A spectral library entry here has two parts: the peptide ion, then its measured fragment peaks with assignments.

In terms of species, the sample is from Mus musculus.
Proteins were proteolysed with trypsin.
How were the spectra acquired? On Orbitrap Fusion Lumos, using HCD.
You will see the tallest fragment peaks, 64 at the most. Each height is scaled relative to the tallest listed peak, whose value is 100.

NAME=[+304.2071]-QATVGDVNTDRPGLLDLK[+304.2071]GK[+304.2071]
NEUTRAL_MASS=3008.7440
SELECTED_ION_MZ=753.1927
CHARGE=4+
149.130 : 15; 149.139 : 23; 149.149 : 50; 149.159 : 27
149.168 : 15; 178.261 : 50; 230.170 : 84; 232.177 : 13
305.214 : 33 cleaved tag; 388.288 : 14; 433.273 : 49 b(1); 451.321 : 48 y(1)
504.311 : 10 b(2); 508.343 : 28 y(2); 518.344 : 13; 527.368 : 52 y(4)(2+)
569.037 : 33 y(10)(3+); 605.360 : 23 b(3); 632.401 : 11; 689.422 : 12
689.923 : 24; 704.428 : 19 b(4); 712.101 : 41 y(14)(3+); 731.384 : 22 b(11)(2+)
739.459 : 14; 742.440 : 11; 748.942 : 13 precursor-NH3(4+); 749.188 : 11 precursor-NH3(4+) isotope
773.992 : 10; 775.000 : 32 y(9)(2+); 780.481 : 14; 853.052 : 18 y(10)(2+)
859.828 : 22 y(19)(3+); 876.475 : 50 b(6); 895.600 : 13; 898.613 : 14
902.520 : 10; 927.531 : 28; 944.873 : 19; 950.547 : 51
950.879 : 100; 960.546 : 19; 979.019 : 51 b(16)(2+); 988.576 : 15
990.087 : 20; 1018.107 : 10 y(13)(2+); 1049.130 : 14; 1067.645 : 20 y(14)(2+)
1125.153 : 10 y(15)(2+); 1153.675 : 25 y(16)(2+); 1203.205 : 18 y(17)(2+); 1211.681 : 10
1254.229 : 25; 1289.240 : 23 y(19)(2+); 1289.757 : 26; 1305.664 : 19 b(10)
1312.241 : 10; 1313.226 : 12; 1337.229 : 10; 1338.737 : 13
1341.248 : 19; 1345.250 : 17; 1347.259 : 30; 1349.750 : 27
Match confidence: high

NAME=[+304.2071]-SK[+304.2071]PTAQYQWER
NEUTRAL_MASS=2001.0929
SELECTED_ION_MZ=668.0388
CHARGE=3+
159.092 : 4 imm(W); 167.055 : 5; 175.119 : 26 y(1); 178.258 : 13
210.026 : 5; 230.170 : 32; 232.177 : 10; 239.095 : 6
305.215 : 13 cleaved tag; 323.225 : 7; 355.071 : 5; 359.029 : 21
360.029 : 22; 388.288 : 6; 392.247 : 9 b(1); 398.780 : 6
412.778 : 13 b(2)(2+); 451.321 : 14; 473.215 : 5 y(3)-NH3; 490.242 : 4 y(3)
511.829 : 6 b(4)(2+); 532.077 : 4; 547.347 : 7 b(5)(2+); 568.294 : 6
611.378 : 19 b(6)(2+); 618.301 : 5 y(4); 643.375 : 4; 662.368 : 5 precursor-NH3(3+)
692.910 : 10 b(7)(2+); 756.459 : 7; 756.938 : 12 b(8)(2+); 781.363 : 6 y(5)
805.940 : 6 y(10)(2+); 849.451 : 9; 884.518 : 7; 885.968 : 4
886.971 : 13; 909.421 : 6 y(6); 912.982 : 4; 914.487 : 7
914.991 : 10; 921.486 : 26; 921.987 : 47; 922.991 : 60
923.493 : 100; 936.993 : 5; 937.990 : 6; 980.461 : 7 y(7)
1030.625 : 5; 1081.500 : 4 y(8); 1103.661 : 5; 1105.670 : 6
1174.696 : 19; 1175.694 : 36; 1178.560 : 42 y(9); 1180.711 : 44
1681.822 : 7; 1683.832 : 12; 1686.845 : 5; 1687.847 : 19
1689.861 : 25; 1691.866 : 18; 1693.867 : 15; 1717.866 : 5
Match confidence: high

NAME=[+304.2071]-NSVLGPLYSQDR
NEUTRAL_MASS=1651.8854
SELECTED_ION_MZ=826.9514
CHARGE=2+
110.071 : 13; 118.322 : 6; 136.076 : 9 imm(Y); 151.735 : 6
158.964 : 28; 169.134 : 8; 175.119 : 59 y(1); 175.280 : 6
178.254 : 17; 178.263 : 100; 183.149 : 7; 210.026 : 13
211.145 : 6; 230.171 : 39; 271.368 : 7; 305.215 : 22 cleaved tag
335.038 : 7; 391.262 : 14 a(1); 407.749 : 8; 410.203 : 10
419.257 : 52 b(1); 451.321 : 22; 490.815 : 11; 491.316 : 12
504.347 : 9; 504.392 : 7; 506.291 : 29 b(2); 509.271 : 12
519.185 : 7; 532.343 : 38; 550.391 : 22; 577.364 : 14 a(3)
579.949 : 9; 601.379 : 7; 605.357 : 33 b(3); 649.458 : 9
651.278 : 8 y(5)-NH3; 661.328 : 17; 718.442 : 35 b(4); 775.466 : 26 b(5)
786.516 : 9; 818.429 : 9 precursor-NH3(2+); 878.436 : 9 y(7); 883.576 : 8
890.928 : 8; 918.434 : 11 y(8)-NH3; 935.459 : 37 y(8); 941.540 : 9
942.545 : 15; 981.625 : 13; 1031.516 : 9 y(9)-NH3; 1042.611 : 14
1048.547 : 26 y(9); 1147.610 : 11 y(10); 1234.642 : 29 y(11); 1347.011 : 9
1348.685 : 13; 1423.725 : 23; 1477.755 : 12; 1478.751 : 20
1480.767 : 12; 1492.753 : 25; 1494.763 : 20; 1495.763 : 83
Match confidence: high

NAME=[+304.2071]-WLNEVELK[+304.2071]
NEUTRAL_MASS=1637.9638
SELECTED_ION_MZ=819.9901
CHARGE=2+
110.071 : 20; 120.081 : 12; 136.076 : 7; 140.502 : 5
143.119 : 5; 146.271 : 5; 146.455 : 5; 158.964 : 7
173.150 : 8; 174.276 : 5; 175.119 : 13; 178.261 : 100
186.314 : 5; 196.259 : 6; 200.013 : 5; 210.026 : 6
220.223 : 6; 228.135 : 6 int LN; 230.171 : 32; 232.177 : 15
232.871 : 5; 244.093 : 7 int NE; 268.311 : 8; 272.174 : 7
274.189 : 6; 276.135 : 7; 305.215 : 51 cleaved tag; 323.224 : 10
332.159 : 6; 363.906 : 6; 388.288 : 15; 389.182 : 9
403.391 : 6; 418.298 : 6; 442.019 : 6; 451.320 : 69 y(1)
463.301 : 33 a(1); 491.294 : 64 b(1); 500.276 : 8; 537.834 : 7
564.404 : 46 y(2); 566.182 : 8; 576.384 : 10 a(2); 604.381 : 37 b(2)
642.144 : 6; 685.793 : 7; 693.448 : 33 y(3); 718.423 : 29 b(3)
792.517 : 23 y(4); 811.477 : 11 precursor-NH3(2+); 847.465 : 46 b(4); 918.537 : 9 a(5)
921.560 : 13 y(5); 931.756 : 7; 946.536 : 36 b(5); 979.499 : 12
1035.599 : 16 y(6); 1047.571 : 9; 1075.578 : 48 b(6); 1080.553 : 9
1148.687 : 21 y(7); 1188.655 : 21 b(7); 1478.832 : 39; 1484.852 : 38
Match confidence: high